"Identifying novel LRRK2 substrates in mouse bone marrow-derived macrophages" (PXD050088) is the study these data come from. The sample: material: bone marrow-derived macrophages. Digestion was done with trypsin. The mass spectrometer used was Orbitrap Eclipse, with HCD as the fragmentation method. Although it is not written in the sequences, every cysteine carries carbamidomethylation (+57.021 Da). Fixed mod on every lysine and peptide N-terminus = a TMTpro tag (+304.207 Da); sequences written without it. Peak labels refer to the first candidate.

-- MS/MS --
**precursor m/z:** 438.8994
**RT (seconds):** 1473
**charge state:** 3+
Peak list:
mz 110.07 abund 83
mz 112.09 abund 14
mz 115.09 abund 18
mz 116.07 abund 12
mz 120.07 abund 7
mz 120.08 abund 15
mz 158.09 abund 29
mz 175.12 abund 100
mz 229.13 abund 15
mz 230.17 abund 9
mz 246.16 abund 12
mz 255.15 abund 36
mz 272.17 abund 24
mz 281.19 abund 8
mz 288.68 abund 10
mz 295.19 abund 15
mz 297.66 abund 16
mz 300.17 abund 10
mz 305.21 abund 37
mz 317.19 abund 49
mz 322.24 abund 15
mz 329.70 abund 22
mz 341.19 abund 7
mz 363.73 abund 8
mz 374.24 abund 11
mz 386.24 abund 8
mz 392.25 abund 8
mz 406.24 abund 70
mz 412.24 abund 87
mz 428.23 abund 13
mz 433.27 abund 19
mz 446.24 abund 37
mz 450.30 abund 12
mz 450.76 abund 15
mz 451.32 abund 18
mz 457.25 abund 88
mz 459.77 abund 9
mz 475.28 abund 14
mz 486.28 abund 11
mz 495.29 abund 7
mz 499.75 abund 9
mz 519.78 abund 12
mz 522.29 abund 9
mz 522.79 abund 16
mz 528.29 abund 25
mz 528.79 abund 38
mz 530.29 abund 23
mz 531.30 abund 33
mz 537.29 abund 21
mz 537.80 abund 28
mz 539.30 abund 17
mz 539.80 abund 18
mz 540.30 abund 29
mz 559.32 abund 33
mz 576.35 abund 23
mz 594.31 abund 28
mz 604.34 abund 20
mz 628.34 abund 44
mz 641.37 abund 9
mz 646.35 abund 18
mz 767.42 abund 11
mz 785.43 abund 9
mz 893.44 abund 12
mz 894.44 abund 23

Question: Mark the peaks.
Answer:
  175.12 y1
  246.16 y2
  317.19 y3
  446.24 y4
  559.32 y5
  433.27 b1
  295.19 b2^2+
  499.75 b5^2+
  158.09 y1-NH3
  229.13 y2-NH3
  300.17 y3-NH3
  428.23 y4-H2O
  628.34 y6-H3PO4
  329.70 b3-H3PO4^2+
  386.24 b4-H3PO4^2+
  450.76 b5-H3PO4^2+
  486.28 b6-H3PO4^2+
  406.24 prec-H3PO4^3+
  112.09 R-NH3 immonium
  305.21 whole tag

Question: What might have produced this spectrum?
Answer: QRS[Phospho]LEAAR 99%